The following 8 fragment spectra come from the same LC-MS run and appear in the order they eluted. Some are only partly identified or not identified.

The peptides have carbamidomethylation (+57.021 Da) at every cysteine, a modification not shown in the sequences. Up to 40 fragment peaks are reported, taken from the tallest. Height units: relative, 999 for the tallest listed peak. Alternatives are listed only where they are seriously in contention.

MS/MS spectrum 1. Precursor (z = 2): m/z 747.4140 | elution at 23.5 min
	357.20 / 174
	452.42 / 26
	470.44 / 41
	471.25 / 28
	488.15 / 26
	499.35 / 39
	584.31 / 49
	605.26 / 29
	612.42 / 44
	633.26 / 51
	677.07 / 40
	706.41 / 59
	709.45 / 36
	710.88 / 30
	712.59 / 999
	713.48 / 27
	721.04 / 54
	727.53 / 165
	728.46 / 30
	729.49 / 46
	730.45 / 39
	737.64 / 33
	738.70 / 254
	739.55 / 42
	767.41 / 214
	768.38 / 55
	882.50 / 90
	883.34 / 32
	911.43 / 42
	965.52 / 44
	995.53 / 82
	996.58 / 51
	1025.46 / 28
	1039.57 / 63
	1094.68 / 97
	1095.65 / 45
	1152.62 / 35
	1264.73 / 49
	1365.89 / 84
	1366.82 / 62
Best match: KTGLVIDPTYSATK
Chance of being right: 90%
Fragment assignments:
499.35: b(5)
612.42: b(6)
709.45: b(7)-H2O
727.53: b(7)
728.46: b(7) isotope
738.70: p-H2O 2+
767.41: y(7)
768.38: y(7) isotope
882.50: y(8)
883.34: y(8) isotope
995.53: y(9)
996.58: y(9) isotope
1094.68: y(10)
1095.65: y(10) isotope
1264.73: y(12)
1365.89: y(13)
1366.82: y(13) isotope

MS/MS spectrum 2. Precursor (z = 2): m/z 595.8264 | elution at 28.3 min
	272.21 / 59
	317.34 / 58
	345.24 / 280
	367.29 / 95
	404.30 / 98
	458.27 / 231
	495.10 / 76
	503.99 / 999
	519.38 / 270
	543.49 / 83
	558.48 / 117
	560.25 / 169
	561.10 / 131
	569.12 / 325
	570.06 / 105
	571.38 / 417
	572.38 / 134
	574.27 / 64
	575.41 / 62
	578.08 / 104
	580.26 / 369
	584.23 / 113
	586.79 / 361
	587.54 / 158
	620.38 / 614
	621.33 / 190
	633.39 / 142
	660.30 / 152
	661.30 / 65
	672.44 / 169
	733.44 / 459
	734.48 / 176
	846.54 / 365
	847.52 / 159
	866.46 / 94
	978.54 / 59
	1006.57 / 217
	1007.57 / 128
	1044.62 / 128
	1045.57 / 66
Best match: ALCLITDSGLK
Chance of being right: 99%
Fragment assignments:
317.34: y(3)
345.24: b(3)
367.29: y(7) 2+
404.30: y(4)
458.27: b(4)
503.99: y(9) 2+
519.38: y(5)
571.38: b(5)
572.38: b(5) isotope
586.79: p-H2O 2+
620.38: y(6)
621.33: y(6) isotope
672.44: b(6)
733.44: y(7)
734.48: y(7) isotope
846.54: y(8)
847.52: y(8) isotope
1006.57: y(9)
1007.57: y(9) isotope
1044.62: b(10)
1045.57: b(10) isotope

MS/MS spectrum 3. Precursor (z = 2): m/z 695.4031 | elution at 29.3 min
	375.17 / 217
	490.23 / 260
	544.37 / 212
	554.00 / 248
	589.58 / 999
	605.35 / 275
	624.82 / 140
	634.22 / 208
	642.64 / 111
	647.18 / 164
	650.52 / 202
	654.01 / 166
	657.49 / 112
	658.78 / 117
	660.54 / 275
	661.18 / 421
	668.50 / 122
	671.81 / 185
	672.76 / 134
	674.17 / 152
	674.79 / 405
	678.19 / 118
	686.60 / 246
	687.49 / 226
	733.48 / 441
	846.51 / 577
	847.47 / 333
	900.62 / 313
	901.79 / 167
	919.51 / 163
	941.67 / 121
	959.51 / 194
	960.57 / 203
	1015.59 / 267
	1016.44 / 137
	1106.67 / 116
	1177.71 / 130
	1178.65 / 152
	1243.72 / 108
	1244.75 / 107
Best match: VLAFLLKDDVEK
Chance of being right: 99%
Fragment assignments:
375.17: y(3)
490.23: y(4)
544.37: b(5)
554.00: y(9) 2+
589.58: y(10) 2+
605.35: y(5)
657.49: b(6)
686.60: p-H2O 2+
733.48: y(6)
846.51: y(7)
847.47: y(7) isotope
900.62: b(8)
901.79: b(8) isotope
959.51: y(8)
1015.59: b(9)
1016.44: b(9) isotope
1106.67: y(9)
1177.71: y(10)
1243.72: b(11)

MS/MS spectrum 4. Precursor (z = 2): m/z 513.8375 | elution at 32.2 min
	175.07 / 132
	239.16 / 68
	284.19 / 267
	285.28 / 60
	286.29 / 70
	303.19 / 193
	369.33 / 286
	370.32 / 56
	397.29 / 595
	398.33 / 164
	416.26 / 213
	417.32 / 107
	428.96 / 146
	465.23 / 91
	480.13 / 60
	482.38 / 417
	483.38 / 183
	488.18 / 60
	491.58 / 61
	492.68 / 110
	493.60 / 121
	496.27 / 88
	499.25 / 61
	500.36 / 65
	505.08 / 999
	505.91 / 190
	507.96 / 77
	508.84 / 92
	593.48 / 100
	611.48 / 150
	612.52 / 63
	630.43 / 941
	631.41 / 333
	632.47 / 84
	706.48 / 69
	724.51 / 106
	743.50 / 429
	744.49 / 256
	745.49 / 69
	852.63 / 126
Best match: LGLLLTLQR
Chance of being right: 99%
Fragment assignments:
175.07: y(1)
284.19: b(3)
286.29: y(2)-NH3
303.19: y(2)
369.33: a(4)
397.29: b(4)
398.33: b(4) isotope
416.26: y(3)
428.96: y(7) 2+
482.38: a(5)
499.25: y(4)-H2O
500.36: y(4)-NH3
505.08: p-H2O 2+
593.48: b(6)-H2O
611.48: b(6)
630.43: y(5)
631.41: y(5) isotope
706.48: b(7)-H2O
724.51: b(7)
743.50: y(6)
744.49: y(6) isotope
852.63: b(8)

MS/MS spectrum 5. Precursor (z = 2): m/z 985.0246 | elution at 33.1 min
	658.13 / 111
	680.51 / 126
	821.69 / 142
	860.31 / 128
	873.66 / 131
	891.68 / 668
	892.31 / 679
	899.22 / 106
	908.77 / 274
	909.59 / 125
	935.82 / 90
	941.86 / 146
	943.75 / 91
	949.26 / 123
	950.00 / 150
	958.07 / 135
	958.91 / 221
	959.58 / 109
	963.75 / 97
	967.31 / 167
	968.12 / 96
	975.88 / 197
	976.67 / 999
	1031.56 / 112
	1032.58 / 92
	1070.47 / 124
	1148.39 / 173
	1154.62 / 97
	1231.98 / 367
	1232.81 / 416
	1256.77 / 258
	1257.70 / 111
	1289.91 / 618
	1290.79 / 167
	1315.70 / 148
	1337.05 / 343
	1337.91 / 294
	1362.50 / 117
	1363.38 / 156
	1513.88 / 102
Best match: QTLLSGLGEMHLEVISNK
Chance of being right: 60%
Also possible: something unlisted 40%
Fragment assignments:
975.88: p-H2O 2+
1070.47: y(9)
1256.77: y(11)
1257.70: y(11) isotope
1513.88: y(14)

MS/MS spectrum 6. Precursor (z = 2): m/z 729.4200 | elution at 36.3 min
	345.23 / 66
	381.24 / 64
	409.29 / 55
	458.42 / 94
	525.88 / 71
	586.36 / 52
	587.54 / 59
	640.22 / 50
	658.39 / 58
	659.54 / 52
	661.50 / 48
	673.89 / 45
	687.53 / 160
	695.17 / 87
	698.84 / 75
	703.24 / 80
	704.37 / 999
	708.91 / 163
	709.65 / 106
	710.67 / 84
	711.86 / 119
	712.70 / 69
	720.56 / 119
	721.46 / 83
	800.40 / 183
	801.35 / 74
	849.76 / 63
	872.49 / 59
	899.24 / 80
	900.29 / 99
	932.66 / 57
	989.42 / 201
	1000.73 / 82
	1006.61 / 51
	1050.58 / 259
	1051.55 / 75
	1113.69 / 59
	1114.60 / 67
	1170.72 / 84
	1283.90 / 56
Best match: SQVETILTQLGIR
Chance of being right: 99%
Fragment assignments:
345.23: y(3)
458.42: y(4)
586.36: y(5)
658.39: b(6)
687.53: y(6)
720.56: p-H2O 2+
800.40: y(7)
801.35: y(7) isotope
872.49: b(8)
1000.73: b(9)
1113.69: b(10)
1170.72: b(11)
1283.90: b(12)

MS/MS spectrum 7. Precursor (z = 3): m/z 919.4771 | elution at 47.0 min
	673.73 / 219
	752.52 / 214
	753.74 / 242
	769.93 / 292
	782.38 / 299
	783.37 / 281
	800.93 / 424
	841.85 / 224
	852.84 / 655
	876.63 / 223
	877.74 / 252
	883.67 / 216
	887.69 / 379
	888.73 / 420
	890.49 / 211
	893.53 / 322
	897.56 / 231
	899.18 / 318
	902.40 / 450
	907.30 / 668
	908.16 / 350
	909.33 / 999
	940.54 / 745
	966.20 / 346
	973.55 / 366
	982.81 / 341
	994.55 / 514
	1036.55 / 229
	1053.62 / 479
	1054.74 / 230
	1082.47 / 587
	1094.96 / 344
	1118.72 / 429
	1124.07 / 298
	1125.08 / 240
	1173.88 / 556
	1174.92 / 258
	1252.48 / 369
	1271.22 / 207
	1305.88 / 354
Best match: YSVYSAVGLLPIAVAGIDIDAFMDGAK
Chance of being right: 60%
Also possible: something unlisted 40%
Fragment assignments:
852.84: y(17) 2+
909.33: y(18) 2+
940.54: b(9)
1053.62: b(10)
1054.74: b(10) isotope
1082.47: y(10)
1118.72: b(22) 2+
1252.48: y(12)
1305.88: b(26) 2+

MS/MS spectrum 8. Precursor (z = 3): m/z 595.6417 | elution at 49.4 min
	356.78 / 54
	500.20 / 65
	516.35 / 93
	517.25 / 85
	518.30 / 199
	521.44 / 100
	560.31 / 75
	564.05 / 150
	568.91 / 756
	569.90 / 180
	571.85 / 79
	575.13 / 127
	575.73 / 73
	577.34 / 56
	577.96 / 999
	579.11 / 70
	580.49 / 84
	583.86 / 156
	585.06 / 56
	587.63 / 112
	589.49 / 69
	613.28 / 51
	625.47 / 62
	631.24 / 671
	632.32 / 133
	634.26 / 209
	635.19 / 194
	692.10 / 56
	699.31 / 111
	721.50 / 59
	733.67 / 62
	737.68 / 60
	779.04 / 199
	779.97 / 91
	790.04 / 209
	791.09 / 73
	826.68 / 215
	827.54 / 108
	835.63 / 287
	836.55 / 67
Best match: ENVAGQILDTILECLP
Chance of being right: 60%
Also possible: something unlisted 40%
Fragment assignments:
500.20: y(4)-H2O
518.30: y(4)
521.44: b(10) 2+
568.91: b(11)-H2O 2+
577.96: b(11) 2+
613.28: y(5)-H2O
625.47: b(12)-H2O 2+
631.24: y(5)
632.32: y(5) isotope
634.26: b(12) 2+
699.31: b(13) 2+
779.04: b(14) 2+
826.68: b(15)-H2O 2+
835.63: b(15) 2+

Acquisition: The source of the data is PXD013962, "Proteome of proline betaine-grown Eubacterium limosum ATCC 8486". The sample derives from Eubacterium limosum. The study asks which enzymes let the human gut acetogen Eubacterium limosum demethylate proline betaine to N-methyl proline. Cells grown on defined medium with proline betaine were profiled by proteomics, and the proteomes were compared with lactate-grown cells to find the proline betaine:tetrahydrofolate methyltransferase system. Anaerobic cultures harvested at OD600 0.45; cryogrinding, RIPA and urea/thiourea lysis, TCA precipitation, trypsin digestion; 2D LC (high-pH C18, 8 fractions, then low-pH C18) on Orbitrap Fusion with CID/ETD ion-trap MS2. Enzyme used for proteolysis: trypsin. What were the spectra measured on? Orbitrap Fusion. MS2 resolution: low (0.5 m/z tolerance).